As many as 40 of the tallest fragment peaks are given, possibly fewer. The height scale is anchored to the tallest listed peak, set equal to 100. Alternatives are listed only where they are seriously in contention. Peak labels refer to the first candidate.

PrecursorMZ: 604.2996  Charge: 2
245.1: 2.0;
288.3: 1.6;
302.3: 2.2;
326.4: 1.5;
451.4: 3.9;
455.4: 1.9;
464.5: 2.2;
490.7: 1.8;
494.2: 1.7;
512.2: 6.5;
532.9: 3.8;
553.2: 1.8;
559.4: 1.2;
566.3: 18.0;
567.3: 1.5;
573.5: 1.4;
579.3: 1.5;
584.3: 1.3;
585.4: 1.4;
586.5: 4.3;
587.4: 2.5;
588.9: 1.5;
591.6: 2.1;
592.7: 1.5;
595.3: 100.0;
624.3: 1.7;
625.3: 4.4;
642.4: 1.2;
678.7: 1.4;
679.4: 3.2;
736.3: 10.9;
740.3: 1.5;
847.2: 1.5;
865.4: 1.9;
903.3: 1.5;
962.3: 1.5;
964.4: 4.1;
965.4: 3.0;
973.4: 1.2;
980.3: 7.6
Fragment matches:
  451.4 y3 +YLR
  566.3 y4 +D
  679.4 y5 +I
  736.3 y6 +G
  980.3 y8 +DE
  512.2 b5-NH3
  625.3 b6-NH3
  595.3 precursor-H2O(2+)
  567.3 y4 M+1
Ranked matches:
1. QVDEGIDYLR - secure, 99%
Modified residues: none
Elemental formula: C52H82N14O19
Theoretical neutral mass: 1206.5881 Da
Precursor mass error: -2.8 ppm
Cleavages seen: 5 of 9
Taxon: Bemisia tabaci
Observed mass: 1206.585 Da
Residues the ladder does not order: Q1-V2, D3-E4, Y8-R10

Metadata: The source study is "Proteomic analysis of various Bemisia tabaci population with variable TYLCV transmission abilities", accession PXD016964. Sample: Bemisia tabaci. The protein sample was treated with trypsin for digestion. MS instrument: LTQ Orbitrap Velos. MS2 resolution: low (0.5 m/z tolerance).